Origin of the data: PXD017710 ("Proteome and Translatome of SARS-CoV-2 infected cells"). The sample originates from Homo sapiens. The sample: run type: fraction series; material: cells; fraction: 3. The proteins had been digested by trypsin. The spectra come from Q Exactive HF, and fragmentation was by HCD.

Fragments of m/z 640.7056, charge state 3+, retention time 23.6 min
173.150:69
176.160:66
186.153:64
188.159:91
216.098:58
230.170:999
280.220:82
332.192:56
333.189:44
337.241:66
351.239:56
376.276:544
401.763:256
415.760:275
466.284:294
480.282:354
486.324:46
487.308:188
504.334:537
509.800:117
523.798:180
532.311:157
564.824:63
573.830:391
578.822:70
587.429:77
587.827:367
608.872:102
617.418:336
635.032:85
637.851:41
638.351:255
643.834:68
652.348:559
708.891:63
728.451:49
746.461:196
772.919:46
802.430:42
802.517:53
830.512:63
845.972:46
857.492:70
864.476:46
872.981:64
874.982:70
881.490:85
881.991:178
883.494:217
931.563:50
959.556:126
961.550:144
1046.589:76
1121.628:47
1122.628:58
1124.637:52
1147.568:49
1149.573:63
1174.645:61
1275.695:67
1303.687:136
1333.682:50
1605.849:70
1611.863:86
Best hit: (tmt)-K(tmt)NEESQEIQK(tmt)
Probability correct: 99%
Modified residues: a TMT 6/10/11-plex tag on the N-terminus, a TMT 6/10/11-plex tag on K1 and a TMT 6/10/11-plex tag on K10; Chemical formula: C74[13C]12H145N18[15N]3O27; Bond coverage: 9 of 9; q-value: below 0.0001; Protein: Rho-associated protein kinase 2 (ROCK2, O75116); Residues: 438-447; Taxon: Homo sapiens
Matched peaks: 376.28 -> y1; 504.33 -> y2; 617.42 -> y3; 746.46 -> y4; 961.55 -> y6; 1333.68 -> y9; 587.43 -> b1; 351.24 -> b2^2; 830.51 -> b3; 415.76 -> b3^2; 959.56 -> b4; 480.28 -> b4^2; 1046.59 -> b5; 523.80 -> b5^2; 1174.65 -> b6; 587.83 -> b6^2; 1303.69 -> b7; 652.35 -> b7^2; 708.89 -> b8^2; 772.92 -> b9^2; 486.32 -> y2-H2O; 487.31 -> y2-NH3; 728.45 -> y4-H2O; 857.49 -> y5-NH3; 578.82 -> b6-H2O^2; 643.83 -> b7-NH3^2; 802.52 -> a3; 931.56 -> a4; 1275.70 -> a7; 635.03 -> p-NH3^3; 216.10 -> internal SQ; 230.17 -> cleaved tag